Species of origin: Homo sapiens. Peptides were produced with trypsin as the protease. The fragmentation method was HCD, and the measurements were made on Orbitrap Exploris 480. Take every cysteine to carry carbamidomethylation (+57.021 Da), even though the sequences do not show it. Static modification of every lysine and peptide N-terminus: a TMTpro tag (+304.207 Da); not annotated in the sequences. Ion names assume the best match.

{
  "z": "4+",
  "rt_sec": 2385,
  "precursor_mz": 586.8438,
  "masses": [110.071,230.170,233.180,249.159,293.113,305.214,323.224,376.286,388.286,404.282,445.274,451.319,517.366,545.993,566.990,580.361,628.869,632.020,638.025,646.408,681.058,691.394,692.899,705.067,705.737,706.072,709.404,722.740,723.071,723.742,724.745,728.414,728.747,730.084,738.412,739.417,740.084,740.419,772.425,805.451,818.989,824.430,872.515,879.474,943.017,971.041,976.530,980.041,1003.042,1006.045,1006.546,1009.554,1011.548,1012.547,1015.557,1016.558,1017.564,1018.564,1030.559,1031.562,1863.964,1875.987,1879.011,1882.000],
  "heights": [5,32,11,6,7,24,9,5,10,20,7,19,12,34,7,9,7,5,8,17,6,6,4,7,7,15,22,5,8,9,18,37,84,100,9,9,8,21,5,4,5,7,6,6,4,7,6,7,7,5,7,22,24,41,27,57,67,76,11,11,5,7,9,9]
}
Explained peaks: y1 +K (451.319); y2 +E (580.361); y3 +E (709.404); y4 +D (824.430); y5++ +K (628.869); y6++ +Q (692.899); y7++ +A (728.414); y9+++ +SR (566.990); y11++ +IE (971.041); b1 +V (404.282); b2 +I (517.366); b3 +E (646.408); b5++ +SR (445.274); b9+++ (545.993); b11+++ +EE (632.020); y3-H2O (691.394); b5-NH3 (872.515); a1 (376.286); cleaved tag (305.214)
Candidate: VIESRAQKDEEK
ID confidence: confident
Chemical formula: C83[13C]21H177N21[15N]6O32
Monoisotopic mass: 2343.3580 Da
Precursor error: -5.1 ppm
Intensity explained: 24%
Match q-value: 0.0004
Source protein: Tropomyosin alpha-1 chain (TPM1, P09493)
Neutral mass: 2343.346 Da
Residues whose order the peaks leave open: S4-R5